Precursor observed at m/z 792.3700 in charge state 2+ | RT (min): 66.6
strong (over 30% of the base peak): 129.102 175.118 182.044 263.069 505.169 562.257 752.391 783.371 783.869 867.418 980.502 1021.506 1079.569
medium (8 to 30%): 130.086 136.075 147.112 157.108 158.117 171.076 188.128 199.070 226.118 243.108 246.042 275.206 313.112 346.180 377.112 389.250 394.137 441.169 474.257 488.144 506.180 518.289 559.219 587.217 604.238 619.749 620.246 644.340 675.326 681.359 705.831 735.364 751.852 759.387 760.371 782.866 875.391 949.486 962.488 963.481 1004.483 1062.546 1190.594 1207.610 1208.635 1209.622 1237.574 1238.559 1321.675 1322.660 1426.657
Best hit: DM[+15.9949]NQVLDAYENKK
Confidence in the match: 99%
Competing matches: none
PTMs: oxidation on M2
Mass error: -2.7 ppm
Matched intensity: 61%
Protein: Tryptophan--tRNA ligase, cytoplasmic (WARS1, P23381)
Protein positions: 142-154
Species: Homo sapiens
Residues whose order the peaks leave open: D1-M2
Interpreted peaks:
147.11  y1
275.21  y2
389.25  y3
518.29  y4
681.36  y5
752.39  y6
867.42  y7
980.50  y8
1079.57  y9
1321.68  y11
263.07  b2
377.11  b3
505.17  b4
604.24  b5
129.10  y1-H2O
130.09  y1-NH3
735.36  y6-NH3
962.49  y8-H2O
963.48  y8-NH3
1062.55  y9-NH3
1190.59  y10-NH3
199.07  b2-CH4SO
313.11  b3-CH4SO
441.17  b4-CH4SO
488.14  b4-NH3
760.37  prec-CH4SO++
783.37  prec-H2O++
243.11  int NQ
136.08  imm(Y)
783.87  prec-H2O++ isotope

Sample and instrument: Source species: Homo sapiens. Recorded for this sample: run type: fraction series; strain: HEK293; material: cells; dose: 250 µg peptide; fraction: 03. Proteins were subjected to digestion with trypsin. Fragmentation type: HCD.